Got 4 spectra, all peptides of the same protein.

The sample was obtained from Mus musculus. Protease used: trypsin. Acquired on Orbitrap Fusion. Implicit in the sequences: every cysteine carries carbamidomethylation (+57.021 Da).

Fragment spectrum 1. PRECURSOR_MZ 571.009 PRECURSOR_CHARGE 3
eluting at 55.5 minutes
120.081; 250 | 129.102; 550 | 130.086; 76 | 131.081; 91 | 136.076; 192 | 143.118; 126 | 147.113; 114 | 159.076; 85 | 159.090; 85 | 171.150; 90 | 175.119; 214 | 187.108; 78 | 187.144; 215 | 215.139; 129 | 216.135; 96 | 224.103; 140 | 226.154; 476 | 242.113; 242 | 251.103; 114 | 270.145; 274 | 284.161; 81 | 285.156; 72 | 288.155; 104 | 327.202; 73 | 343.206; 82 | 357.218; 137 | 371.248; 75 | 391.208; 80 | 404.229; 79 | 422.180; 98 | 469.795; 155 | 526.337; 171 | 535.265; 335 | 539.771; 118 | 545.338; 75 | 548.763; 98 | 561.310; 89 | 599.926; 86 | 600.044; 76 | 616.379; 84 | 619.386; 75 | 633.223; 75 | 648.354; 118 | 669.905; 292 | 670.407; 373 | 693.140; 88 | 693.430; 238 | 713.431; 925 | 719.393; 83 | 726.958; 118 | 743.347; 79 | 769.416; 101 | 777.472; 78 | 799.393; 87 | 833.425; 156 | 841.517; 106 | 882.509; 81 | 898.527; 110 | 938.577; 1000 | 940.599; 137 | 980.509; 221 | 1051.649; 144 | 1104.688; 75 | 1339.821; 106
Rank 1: GTTITSVLPKPALVASR, 0.99
Labelled peaks:
175.119: y1
545.338: y5
616.379: y6
713.431: y7
357.218: y7^2
841.517: y8
938.577: y9
469.795: y9^2
1051.649: y10
526.337: y10^2
619.386: y12^2
669.905: y13^2
159.076: b2
242.113: b3-H2O
131.081: a2
270.145: int. TSV-H2O
288.155: int. TSV
670.407: y13^2+i

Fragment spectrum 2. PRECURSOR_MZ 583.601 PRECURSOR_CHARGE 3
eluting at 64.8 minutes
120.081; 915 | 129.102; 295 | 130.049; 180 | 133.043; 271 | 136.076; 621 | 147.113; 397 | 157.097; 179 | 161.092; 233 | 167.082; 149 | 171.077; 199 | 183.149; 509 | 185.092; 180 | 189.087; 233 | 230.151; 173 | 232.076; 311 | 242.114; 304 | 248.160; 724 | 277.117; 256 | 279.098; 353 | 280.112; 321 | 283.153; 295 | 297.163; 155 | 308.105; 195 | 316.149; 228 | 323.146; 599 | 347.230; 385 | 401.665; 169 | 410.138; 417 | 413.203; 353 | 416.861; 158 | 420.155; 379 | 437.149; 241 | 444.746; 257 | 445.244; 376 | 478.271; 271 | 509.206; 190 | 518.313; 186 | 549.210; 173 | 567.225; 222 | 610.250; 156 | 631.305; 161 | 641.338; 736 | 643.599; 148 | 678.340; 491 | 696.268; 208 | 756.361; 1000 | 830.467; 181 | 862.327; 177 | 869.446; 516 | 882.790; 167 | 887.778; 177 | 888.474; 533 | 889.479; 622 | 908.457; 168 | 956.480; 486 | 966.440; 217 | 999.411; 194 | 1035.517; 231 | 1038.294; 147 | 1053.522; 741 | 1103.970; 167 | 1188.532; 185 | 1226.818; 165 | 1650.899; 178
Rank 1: TSACFEPSLDYMVTK, 0.99
Labelled peaks:
147.113: y1
248.160: y2
347.230: y3
478.271: y4
641.338: y5
756.361: y6
869.446: y7
956.480: y8
1053.522: y9
189.087: b2
420.155: b4
567.225: b5
696.268: b6
129.102: y1-H2O
230.151: y2-H2O
1035.517: y9-H2O
171.077: b2-H2O
242.114: b3-H2O
549.210: b5-H2O
161.092: a2
157.097: int. PS-CO
167.082: int. PS-H2O
185.092: int. PS
232.076: int. AC
277.117: int. FE
279.098: int. DY
280.112: int. CF-CO
308.105: int. CF
316.149: int. SLD
410.138: int. DYM
413.203: int. PSLD
437.149: int. CFE
509.206: int. DYMV
120.081: immonium F
133.043: immonium C(cam)
136.076: immonium Y

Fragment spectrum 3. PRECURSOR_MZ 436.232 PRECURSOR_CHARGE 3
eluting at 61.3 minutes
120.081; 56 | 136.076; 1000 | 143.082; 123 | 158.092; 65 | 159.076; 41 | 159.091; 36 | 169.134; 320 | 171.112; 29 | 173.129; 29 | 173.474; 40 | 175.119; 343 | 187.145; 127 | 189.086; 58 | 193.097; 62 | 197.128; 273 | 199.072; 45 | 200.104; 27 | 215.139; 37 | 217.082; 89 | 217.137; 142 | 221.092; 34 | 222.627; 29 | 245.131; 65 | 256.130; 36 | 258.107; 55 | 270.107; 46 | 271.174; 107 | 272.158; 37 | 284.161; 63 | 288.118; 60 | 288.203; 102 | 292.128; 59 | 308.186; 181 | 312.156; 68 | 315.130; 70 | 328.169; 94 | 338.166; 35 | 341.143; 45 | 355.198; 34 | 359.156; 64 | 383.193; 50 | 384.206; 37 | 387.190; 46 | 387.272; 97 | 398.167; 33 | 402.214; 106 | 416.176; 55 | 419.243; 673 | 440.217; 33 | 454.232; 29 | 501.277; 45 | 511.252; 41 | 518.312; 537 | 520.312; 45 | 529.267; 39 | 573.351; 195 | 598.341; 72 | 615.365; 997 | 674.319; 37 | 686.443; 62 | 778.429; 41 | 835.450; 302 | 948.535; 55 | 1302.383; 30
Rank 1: AADTIGYPVMIR, 0.99
Labelled peaks:
175.119: y1
288.203: y2
419.243: y3
518.312: y4
615.365: y5
308.186: y5^2
778.429: y6
835.450: y7
948.535: y8
143.082: b2
258.107: b3
359.156: b4
529.267: b6
158.092: y1-NH3
271.174: y2-NH3
402.214: y3-NH3
598.341: y5-NH3
341.143: b4-H2O
454.232: b5-H2O
511.252: b6-H2O
674.319: b7-H2O
169.134: int. PV-CO
171.112: int. IG
187.145: int. TI-CO
189.086: int. DT-CO
193.097: int. GY-CO
197.128: int. PV
199.072: int. DT-H2O
215.139: int. TI
217.082: int. DT
217.137: int. MI-CO
221.092: int. GY
245.131: int. MI
270.107: int. ADT-H2O
288.118: int. ADT
328.169: int. PVM
387.190: int. DTIG
136.076: immonium Y

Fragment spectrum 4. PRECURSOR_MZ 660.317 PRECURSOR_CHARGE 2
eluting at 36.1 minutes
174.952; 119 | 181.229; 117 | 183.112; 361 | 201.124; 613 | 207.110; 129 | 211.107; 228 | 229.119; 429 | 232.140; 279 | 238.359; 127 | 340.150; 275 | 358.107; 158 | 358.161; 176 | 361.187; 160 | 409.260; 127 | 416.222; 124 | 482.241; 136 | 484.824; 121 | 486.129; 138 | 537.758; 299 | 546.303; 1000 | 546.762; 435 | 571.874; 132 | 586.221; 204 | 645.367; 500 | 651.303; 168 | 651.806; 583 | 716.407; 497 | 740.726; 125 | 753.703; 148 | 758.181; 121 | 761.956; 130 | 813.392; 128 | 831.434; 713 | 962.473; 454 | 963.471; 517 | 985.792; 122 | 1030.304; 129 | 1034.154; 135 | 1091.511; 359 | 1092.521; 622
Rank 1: EVEMDAVGKEGR, 0.99
Labelled peaks:
232.140: y2
361.187: y3
546.303: y5
645.367: y6
716.407: y7
831.434: y8
416.222: y8^2
962.473: y9
1091.511: y10
229.119: b2
358.161: b3
537.758: y10-NH3^2
211.107: b2-H2O
340.150: b3-H2O
586.221: b5-H2O
201.124: a2
651.303: p-H2O^2
651.806: p-NH3^2
963.471: y9+i

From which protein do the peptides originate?
Carbamoyl-phosphate synthase [ammonia], mitochondrial (Cps1, Q8C196).

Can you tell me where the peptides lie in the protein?
GTTITSVLPKPALVASR (403-419), AADTIGYPVMIR (576-587), TSACFEPSLDYMVTK (758-772), EVEMDAVGKEGR (1175-1186).

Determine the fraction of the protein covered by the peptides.
56/1500 residues (4%).